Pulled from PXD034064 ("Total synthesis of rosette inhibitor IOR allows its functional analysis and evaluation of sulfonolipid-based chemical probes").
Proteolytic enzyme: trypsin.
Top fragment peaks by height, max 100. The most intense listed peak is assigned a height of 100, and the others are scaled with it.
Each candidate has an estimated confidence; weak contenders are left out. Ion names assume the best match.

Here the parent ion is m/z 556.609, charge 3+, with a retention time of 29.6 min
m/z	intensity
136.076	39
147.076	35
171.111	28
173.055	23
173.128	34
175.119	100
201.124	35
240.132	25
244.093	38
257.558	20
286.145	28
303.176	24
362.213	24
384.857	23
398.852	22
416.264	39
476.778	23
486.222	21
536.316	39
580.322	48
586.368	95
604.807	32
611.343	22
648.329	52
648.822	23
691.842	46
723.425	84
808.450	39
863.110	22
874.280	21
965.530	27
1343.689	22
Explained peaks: 175.119 [y1], 303.176 [y2], 416.264 [y3], 586.368 [y5], 723.425 [y6], 362.213 [y6 2+], 965.530 [y8], 604.807 [y10 2+], 648.329 [y11 2+], 691.842 [y12 2+], 173.055 [b2], 286.145 [b3], 171.111 [int(GI)], 173.128 [int(LS-CO)], 201.124 [int(LS)], 244.093 [int(NE)]
Assignment: GDLSSNENQHGIIQR (0.99)
Chemical formula: C67H110N24O26
Calculated mass: 1666.8023 Da
Bonds covered: 10 of 14
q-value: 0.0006
Protein: Kinesin motor domain-containing protein (PTSG_00393, F2TWC7)
Organism: Salpingoeca rosetta
Precursor neutral mass: 1666.805 Da